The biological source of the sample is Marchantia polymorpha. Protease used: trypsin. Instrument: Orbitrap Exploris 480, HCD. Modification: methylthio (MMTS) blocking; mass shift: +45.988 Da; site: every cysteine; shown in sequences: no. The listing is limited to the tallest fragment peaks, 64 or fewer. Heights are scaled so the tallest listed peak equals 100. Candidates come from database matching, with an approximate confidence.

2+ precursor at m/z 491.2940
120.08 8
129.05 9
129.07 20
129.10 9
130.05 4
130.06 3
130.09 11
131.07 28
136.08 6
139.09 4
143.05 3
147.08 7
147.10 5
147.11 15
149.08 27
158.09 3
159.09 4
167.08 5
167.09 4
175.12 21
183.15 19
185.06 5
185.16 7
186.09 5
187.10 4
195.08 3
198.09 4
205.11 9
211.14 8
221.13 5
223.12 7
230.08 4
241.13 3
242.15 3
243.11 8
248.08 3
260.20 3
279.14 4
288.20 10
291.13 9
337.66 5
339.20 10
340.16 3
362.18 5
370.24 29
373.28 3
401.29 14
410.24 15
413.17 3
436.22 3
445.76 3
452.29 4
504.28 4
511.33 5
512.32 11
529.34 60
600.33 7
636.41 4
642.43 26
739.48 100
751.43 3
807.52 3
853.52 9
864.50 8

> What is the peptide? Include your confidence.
{"GANPIQIIR": "near certain, 99%"}

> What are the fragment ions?
129.07 b2 | 158.09 y1-NH3 | 175.12 y1 | 183.15 int(PI-CO) | 186.09 int(AN) | 211.14 int(PI) | 242.15 int(IQ) | 243.11 b3 | 288.20 y2 | 339.20 int(PIQ) | 340.16 b4 | 370.24 y6²⁺ | 401.29 y3 | 436.22 b5-NH3 | 452.29 int(PIQI) | 511.33 y4-H2O | 512.32 y4-NH3 | 529.34 y4 | 642.43 y5 | 739.48 y6 | 853.52 y7